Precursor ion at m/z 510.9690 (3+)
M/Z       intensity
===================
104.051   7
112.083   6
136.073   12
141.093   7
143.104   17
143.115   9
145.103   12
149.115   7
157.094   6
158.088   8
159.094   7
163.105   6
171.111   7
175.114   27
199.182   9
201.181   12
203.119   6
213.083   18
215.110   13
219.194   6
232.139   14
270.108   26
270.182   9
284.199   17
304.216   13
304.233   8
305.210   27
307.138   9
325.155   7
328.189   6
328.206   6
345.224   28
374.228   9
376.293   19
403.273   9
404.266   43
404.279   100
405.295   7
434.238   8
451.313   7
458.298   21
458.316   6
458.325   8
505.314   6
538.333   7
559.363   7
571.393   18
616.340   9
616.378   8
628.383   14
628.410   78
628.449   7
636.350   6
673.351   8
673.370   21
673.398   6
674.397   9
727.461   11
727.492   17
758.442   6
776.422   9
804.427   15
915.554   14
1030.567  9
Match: [+304.2054]-VPDGMVGLIIGR
Estimated confidence: 0.99
Molecular formula: C61[13C]7H119N18[15N]O18S; Theoretical neutral mass: 1529.8906 Da; Bonds covered: 10 of 11; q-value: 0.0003; Protein: K Homology domain-containing protein (KHSRP, A0ABI8ASL3); Species: Felis catus
Peak labels: immonium M (104.051), int(GL) (171.111), y2-NH3 (215.110), y2 (232.139), int(PDG) (270.108), int(VGL) (270.182), int(GLI) (284.199), cleaved tag (305.210), y3 (345.224), a1 (376.293), b1 (404.279), y4 (458.316), y5 (571.393), y6 (628.410), b4 (673.370), y7 (727.492), a5 (776.422), b5 (804.427), y9 (915.554), y10 (1030.567)

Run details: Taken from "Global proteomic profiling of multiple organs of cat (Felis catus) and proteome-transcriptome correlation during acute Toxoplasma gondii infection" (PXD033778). The biological source of the sample is Felis catus. The sample: time: 7 days post-infection. enzyme=trypsin. MS used: TripleTOF 5600.